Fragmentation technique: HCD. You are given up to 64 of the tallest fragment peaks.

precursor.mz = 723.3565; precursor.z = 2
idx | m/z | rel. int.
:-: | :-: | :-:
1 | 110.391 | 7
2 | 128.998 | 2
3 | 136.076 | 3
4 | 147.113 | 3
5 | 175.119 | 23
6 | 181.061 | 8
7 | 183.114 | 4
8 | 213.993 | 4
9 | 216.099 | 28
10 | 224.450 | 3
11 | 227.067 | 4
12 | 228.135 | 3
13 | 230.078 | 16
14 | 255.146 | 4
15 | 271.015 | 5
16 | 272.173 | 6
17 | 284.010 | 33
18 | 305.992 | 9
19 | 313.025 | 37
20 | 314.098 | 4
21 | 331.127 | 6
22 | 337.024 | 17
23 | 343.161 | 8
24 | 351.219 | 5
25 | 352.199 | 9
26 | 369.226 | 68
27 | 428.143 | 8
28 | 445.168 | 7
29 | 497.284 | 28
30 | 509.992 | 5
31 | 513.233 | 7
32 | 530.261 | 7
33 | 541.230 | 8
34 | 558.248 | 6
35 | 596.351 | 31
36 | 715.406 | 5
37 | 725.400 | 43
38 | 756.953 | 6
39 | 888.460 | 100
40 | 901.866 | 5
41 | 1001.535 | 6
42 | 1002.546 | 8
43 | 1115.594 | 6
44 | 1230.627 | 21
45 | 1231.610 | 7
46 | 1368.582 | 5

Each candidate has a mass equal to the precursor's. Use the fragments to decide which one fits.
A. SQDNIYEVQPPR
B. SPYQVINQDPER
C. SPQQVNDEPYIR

SQDNIYEVQPPR, labeled A. Matched b and y fragment ions: 14 for A, 1 for B and 1 for C.

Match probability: 0.99
Explained peaks: y_1 at 175.12; y_2 at 272.17; y_3 at 369.23; y_4 at 497.28; y_5 at 596.35; y_6 at 725.40; y_7 at 888.46; y_8 at 1001.54; y_9 at 1115.59; y_10 at 1230.63; b_2 at 216.10; b_3 at 331.13; b_4 at 445.17; b_5 at 558.25; y_2-NH3 at 255.15; y_3-NH3 at 352.20; b_3-NH3 at 314.10; b_4-NH3 at 428.14; b_5-NH3 at 541.23; a_5 at 530.26; internal NI at 228.14; internal DN at 230.08; internal DNI at 343.16; imm. Y at 136.08; y_8+i at 1002.55